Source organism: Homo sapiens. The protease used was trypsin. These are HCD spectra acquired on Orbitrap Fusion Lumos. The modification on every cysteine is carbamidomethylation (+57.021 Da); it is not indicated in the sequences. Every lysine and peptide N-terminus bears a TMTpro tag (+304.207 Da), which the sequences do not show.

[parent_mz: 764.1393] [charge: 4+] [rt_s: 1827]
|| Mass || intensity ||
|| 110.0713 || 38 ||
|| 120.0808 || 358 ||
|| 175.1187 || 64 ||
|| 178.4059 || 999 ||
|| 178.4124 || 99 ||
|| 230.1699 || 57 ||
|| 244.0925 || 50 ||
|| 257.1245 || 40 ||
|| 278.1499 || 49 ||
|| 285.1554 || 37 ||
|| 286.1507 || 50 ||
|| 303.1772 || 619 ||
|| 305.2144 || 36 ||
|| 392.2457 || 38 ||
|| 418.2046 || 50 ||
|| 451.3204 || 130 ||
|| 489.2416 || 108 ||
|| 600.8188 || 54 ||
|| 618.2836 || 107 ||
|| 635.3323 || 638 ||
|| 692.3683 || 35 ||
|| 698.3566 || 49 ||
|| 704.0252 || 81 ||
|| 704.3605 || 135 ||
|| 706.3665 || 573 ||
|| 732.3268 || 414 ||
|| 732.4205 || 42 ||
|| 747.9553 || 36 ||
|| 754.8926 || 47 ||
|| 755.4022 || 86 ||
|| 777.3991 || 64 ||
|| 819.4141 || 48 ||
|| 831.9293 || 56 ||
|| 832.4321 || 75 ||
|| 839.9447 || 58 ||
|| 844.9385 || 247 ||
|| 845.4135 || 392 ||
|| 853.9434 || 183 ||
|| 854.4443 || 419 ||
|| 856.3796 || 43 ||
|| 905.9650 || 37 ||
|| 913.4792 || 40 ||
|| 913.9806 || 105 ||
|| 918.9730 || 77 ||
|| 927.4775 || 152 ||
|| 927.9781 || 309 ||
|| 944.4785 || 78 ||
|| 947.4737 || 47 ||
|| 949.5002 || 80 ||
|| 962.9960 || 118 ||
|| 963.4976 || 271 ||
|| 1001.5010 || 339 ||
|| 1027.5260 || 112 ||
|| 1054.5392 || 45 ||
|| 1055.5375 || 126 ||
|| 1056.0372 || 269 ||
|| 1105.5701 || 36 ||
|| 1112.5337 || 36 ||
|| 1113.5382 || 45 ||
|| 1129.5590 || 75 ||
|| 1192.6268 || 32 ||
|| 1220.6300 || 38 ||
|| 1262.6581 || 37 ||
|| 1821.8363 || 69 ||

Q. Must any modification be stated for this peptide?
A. The answer is no.

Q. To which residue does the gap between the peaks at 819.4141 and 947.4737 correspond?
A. A residue mass of 128.0586, that of glutamine (Q), matches the observed gap of 128.0596.

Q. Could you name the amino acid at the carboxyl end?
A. R, arginine.

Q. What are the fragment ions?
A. b4 635.3323; y2 303.1772; b11++ 706.3665; y6 732.3268; y7 845.4135; imm(F) 120.0808; y9 1001.5010; b15++ isotope 927.9781; b18++ isotope 1056.0372; b14-H2O++ 844.9385; b14++ 853.9434; b15++ 927.4775; b18++ 1055.5375; b16++ 962.9960; y4 489.2416; y5 618.2836; y8 944.4785; y10 1129.5590; y1 175.1187; b9++ 600.8188; y3 418.2046; y2-NH3 286.1507; internal NE 244.0925; b6 819.4141; b7 947.4737; b12++ 754.8926; y10-NH3 isotope 1113.5382; internal AQG 257.1245; b1 392.2457; internal QGV 285.1554; y10-NH3 1112.5337; intact tag 305.2144

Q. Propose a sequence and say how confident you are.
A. SAGDPSQPRPNPPTFAQGVINEADQR, almost certain, 99%